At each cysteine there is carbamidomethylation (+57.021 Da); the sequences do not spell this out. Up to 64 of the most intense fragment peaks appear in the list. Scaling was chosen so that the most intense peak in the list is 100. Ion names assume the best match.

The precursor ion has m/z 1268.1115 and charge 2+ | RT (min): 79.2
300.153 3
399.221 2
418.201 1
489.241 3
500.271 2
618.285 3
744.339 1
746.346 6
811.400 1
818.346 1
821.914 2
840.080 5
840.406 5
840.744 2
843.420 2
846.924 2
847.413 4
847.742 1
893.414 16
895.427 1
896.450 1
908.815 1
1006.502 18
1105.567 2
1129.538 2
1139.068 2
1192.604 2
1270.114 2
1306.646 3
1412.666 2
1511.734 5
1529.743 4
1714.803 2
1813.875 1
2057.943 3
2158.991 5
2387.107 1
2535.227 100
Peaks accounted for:
| m/z | ion |
|---|---|
| 300.15 | b3 |
| 399.22 | b4 |
| 418.20 | y3 |
| 489.24 | y4 |
| 500.27 | b5 |
| 618.29 | y5 |
| 744.34 | b7 |
| 746.35 | y6 |
| 811.40 | y14^2+ |
| 843.42 | b8 |
| 846.92 | y15^2+ |
| 893.41 | y7 |
| 896.45 | y16^2+ |
| 1006.50 | y8 |
| 1105.57 | y9 |
| 1192.60 | y10 |
| 1306.65 | y11 |
| 1412.67 | b14-H2O |
| 1511.73 | b15-H2O |
| 1529.74 | b15 |
| 2535.23 | precursor |
Best match: GLEVTDEVADSINSVIFQEAENR
Reliability: very strong, 99%
Modified residues: none
Elemental formula: C107H171N29O42
Theoretical neutral mass: 2534.2136 Da
Precursor error: -2.0 ppm
Order not shown by the fragments: G1-E3, D6-E7, D10-I12, E21-R23

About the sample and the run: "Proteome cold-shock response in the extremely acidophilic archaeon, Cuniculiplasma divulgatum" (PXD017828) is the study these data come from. The sample was taken from Cuniculiplasma divulgatum. Conditions of this sample: strain: S5 (JCM 30642T); material: cells; medium: modified DSMZ medium 88. Digestion was done with trypsin.